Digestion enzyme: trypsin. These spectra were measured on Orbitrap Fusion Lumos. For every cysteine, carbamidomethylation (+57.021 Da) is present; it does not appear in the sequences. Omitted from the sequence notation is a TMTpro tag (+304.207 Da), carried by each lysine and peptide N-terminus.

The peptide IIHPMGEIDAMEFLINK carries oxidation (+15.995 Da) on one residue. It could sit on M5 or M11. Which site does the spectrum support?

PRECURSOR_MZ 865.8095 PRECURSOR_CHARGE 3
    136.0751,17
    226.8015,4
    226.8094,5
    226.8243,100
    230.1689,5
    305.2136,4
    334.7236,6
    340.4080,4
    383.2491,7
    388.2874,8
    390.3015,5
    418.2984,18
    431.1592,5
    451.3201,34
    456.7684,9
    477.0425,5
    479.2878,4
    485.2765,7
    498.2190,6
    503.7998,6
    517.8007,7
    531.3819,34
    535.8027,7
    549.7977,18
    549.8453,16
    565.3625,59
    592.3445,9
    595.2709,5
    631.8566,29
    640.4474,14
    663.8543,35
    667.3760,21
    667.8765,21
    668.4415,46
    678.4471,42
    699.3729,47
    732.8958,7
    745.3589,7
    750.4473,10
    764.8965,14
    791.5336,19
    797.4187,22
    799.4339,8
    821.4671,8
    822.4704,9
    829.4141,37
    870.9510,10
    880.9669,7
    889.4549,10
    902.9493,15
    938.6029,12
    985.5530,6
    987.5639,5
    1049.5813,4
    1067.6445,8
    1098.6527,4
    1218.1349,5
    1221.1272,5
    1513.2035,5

Site = M5; peptide = IIHPM[Oxidation]GEIDAMEFLINK. Take b(7)++ at 549.7977, b(9)++ at 663.8543 and b(10)++ at 699.3729: this evidence fits M5 and not M11.

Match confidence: 99%
Matched peaks:
451.3201: y(1)+ +K
565.3625: y(2)+ +N
678.4471: y(3)+ +I
791.5336: y(4)+ +L
938.6029: y(5)+ +F
1067.6445: y(6)+ +E
418.2984: b(1)+ +I
531.3819: b(2)+ +I
668.4415: b(3)+ +H
334.7236: b(3)++
383.2491: b(4)++ +P
456.7684: b(5)++ +M[Oxidation]
485.2765: b(6)++ +G
549.7977: b(7)++ +E
663.8543: b(9)++ +ID
699.3729: b(10)++ +A
764.8965: b(11)++ +M
829.4141: b(12)++ +E
902.9493: b(13)++ +F
390.3015: a(1)+
640.4474: a(3)+
431.1592: int PM[Oxidation]GE
305.2136: cleaved tag